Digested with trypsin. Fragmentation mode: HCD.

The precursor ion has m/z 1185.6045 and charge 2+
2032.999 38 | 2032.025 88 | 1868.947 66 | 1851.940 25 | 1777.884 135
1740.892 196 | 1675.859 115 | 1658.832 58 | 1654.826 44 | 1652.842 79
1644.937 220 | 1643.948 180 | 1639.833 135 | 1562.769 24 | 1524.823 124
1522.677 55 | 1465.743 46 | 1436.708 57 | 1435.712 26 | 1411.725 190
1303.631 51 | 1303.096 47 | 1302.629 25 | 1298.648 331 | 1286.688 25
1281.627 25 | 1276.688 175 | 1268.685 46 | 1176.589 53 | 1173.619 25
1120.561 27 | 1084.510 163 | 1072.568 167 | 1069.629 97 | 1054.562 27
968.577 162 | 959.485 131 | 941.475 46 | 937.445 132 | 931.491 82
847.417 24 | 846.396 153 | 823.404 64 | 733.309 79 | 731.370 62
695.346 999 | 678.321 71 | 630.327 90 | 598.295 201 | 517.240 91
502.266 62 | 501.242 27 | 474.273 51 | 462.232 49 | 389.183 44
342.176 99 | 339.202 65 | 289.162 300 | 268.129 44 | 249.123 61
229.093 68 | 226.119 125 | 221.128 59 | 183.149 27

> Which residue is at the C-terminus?
It is arginine (R).

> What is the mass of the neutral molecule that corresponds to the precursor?
A neutral mass of 2369.194 Da follows from (m/z − 1.00728) × 2.

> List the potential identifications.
{"LPQYQTDLLLTFNQPPPDNR": "99%"}

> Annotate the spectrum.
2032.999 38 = ? | 2032.025 88 = y17 | 1868.947 66 = y16 | 1851.940 25 = b16-H2O | 1777.884 135 = ?
1740.892 196 = y15 | 1675.859 115 = b14 | 1658.832 58 = b14-NH3 | 1654.826 44 = ? | 1652.842 79 = ?
1644.937 220 = ? | 1643.948 180 = ? | 1639.833 135 = y14 | 1562.769 24 = ? | 1524.823 124 = y13
1522.677 55 = ? | 1465.743 46 = ? | 1436.708 57 = ? | 1435.712 26 = ? | 1411.725 190 = y12
1303.631 51 = ? | 1303.096 47 = ? | 1302.629 25 = ? | 1298.648 331 = y11 | 1286.688 25 = b11
1281.627 25 = y11-NH3 | 1276.688 175 = ? | 1268.685 46 = b11-H2O | 1176.589 53 = p-H2O²⁺ | 1173.619 25 = ?
1120.561 27 = y19-NH3²⁺ | 1084.510 163 = y9 | 1072.568 167 = b9 | 1069.629 97 = ? | 1054.562 27 = b9-H2O
968.577 162 = ? | 959.485 131 = b8 | 941.475 46 = b8-H2O | 937.445 132 = y8 | 931.491 82 = a8
847.417 24 = ? | 846.396 153 = b7 | 823.404 64 = y7 | 733.309 79 = internal PQYQTD | 731.370 62 = b6
695.346 999 = y6 | 678.321 71 = y6-NH3 | 630.327 90 = b5 | 598.295 201 = y5 | 517.240 91 = internal PQYQ
502.266 62 = b4 | 501.242 27 = y4 | 474.273 51 = a4 | 462.232 49 = ? | 389.183 44 = internal PQY
342.176 99 = ? | 339.202 65 = b3 | 289.162 300 = y2 | 268.129 44 = ? | 249.123 61 = internal TF
229.093 68 = ? | 226.119 125 = internal PQ | 221.128 59 = internal TF-CO | 183.149 27 = a2